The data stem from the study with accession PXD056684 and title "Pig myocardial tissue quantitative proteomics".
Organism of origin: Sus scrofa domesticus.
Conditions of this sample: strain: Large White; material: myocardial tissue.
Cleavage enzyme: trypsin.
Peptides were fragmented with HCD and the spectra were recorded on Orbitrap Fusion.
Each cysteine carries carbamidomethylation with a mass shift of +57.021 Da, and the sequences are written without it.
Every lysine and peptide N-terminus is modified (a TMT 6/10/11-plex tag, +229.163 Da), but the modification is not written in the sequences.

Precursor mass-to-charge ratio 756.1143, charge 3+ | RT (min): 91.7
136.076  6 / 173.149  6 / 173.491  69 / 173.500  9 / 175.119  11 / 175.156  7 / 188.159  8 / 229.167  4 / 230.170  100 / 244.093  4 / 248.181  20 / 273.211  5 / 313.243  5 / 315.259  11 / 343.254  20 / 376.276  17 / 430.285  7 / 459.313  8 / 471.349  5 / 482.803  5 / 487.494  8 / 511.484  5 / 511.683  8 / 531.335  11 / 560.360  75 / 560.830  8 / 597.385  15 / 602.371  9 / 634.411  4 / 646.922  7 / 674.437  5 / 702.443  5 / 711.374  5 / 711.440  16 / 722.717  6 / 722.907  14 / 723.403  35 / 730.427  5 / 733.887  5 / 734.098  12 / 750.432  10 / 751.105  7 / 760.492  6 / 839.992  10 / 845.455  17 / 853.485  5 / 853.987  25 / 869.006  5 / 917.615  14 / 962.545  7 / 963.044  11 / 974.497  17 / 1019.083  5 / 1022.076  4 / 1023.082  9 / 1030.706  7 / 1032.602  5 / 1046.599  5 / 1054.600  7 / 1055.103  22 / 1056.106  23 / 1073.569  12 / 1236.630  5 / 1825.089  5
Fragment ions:
m/z 136.076: imm Y
m/z 230.170: intact tag
m/z 315.259: a1
m/z 343.254: b1
m/z 376.276: y1
m/z 430.285: b2
m/z 459.313: y4++
m/z 531.335: b3
m/z 560.360: y3
m/z 597.385: y6++
m/z 602.371: b4
m/z 634.411: YLK internal
m/z 646.922: y7++
m/z 702.443: y8-H2O++
m/z 711.440: y8++
m/z 730.427: b5
m/z 750.432: precursor-NH3+++
m/z 845.455: b6
m/z 853.987: b11++
m/z 917.615: y4
m/z 962.545: y13++
m/z 963.044: y13++ 13C
m/z 974.497: b7
m/z 1030.706: y5
m/z 1073.569: b8
m/z 1236.630: b9
Ranked matches:
- ISTAQDEVYLKPSK | 99%
Theoretical neutral mass: 2265.3189 Da
Precursor mass error: +1.0 ppm
Explained intensity: 54%
Bond coverage: 12 of 13
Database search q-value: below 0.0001
Precursor neutral mass: 2265.321 Da
Order taken from the database: P12-S13